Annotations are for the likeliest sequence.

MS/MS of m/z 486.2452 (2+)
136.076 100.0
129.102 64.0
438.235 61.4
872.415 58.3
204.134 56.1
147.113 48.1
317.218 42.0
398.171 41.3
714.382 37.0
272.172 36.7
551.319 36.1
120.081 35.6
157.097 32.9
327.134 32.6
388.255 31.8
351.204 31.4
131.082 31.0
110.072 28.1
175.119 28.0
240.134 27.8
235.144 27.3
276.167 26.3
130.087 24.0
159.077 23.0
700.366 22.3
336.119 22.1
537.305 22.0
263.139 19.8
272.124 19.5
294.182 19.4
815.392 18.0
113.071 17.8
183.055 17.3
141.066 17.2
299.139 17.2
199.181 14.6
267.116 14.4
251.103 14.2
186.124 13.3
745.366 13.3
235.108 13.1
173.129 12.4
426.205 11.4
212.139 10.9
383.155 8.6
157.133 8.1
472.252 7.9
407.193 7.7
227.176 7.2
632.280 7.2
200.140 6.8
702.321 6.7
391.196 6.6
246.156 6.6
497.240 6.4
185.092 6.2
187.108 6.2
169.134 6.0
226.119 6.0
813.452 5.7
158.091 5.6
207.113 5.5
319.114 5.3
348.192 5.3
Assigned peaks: 147.113 -> y1, 294.182 -> y2, 351.204 -> y3, 438.235 -> y4, 537.305 -> y5, 700.366 -> y6, 815.392 -> y7, 872.415 -> y8, 157.097 -> b2, 272.124 -> b3, 130.087 -> y1-17, 129.102 -> a2, 336.119 -> int. GDY, 391.196 -> int. VSGF, 407.193 -> int. YVSG, 120.081 -> Imm-F, 136.076 -> Imm-Y
Proposed sequence: VGDYVSGFK [secure, 99%]
Chemical formula: C45H66N10O14; Theoretical neutral mass: 970.4760 Da; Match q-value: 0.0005; Taxon: Spodoptera frugiperda; Precursor neutral mass: 970.476 Da

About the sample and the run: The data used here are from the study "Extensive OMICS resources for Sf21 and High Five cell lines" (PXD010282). Species listed for the study: Spodoptera frugiperda and Trichoplusia ni. Sample details: strain: Sf21; material: cells; extract: tryptic peptides, high pH reversed-phase prefractionated; method: MaxQuant Andromeda peak list, HCD FTMS. Digestion of the proteins employed trypsin. Fragment peaks have been charge-reduced to 1+ wherever their charge could be determined.